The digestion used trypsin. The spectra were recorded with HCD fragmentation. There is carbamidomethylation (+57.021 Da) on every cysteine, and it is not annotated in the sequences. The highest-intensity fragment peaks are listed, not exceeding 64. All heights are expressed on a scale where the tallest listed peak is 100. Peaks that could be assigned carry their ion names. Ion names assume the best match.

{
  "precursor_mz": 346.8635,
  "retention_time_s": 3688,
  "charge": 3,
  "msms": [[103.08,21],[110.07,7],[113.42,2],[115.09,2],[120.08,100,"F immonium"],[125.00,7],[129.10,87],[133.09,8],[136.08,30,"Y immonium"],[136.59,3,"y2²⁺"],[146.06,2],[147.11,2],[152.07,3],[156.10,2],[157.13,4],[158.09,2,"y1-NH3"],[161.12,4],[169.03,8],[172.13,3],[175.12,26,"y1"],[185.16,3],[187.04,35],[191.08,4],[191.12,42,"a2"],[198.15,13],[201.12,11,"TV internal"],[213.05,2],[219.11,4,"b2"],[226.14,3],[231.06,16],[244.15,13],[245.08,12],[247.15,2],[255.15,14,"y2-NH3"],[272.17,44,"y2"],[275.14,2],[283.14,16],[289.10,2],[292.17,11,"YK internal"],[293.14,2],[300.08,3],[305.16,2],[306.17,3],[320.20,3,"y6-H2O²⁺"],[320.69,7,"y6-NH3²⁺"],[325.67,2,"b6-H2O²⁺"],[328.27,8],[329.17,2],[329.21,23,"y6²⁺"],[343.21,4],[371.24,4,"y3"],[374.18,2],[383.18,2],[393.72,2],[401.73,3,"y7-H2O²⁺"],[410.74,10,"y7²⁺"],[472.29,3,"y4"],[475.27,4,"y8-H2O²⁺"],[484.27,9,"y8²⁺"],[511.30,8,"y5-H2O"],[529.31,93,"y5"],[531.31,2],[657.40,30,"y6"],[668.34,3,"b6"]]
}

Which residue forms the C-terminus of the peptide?
It is arginine (R).

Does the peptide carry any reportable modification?
None to report.

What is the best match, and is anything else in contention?
AFYKGTVPR (0.99)

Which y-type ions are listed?
y1, y2, y3, y4, y5, y6, y7 and y8.

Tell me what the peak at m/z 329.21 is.
The signal at m/z 329.21 corresponds to y6²⁺, namely the last 6 residues (KGTVPR), charge 2+.

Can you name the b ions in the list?
b2 and b6.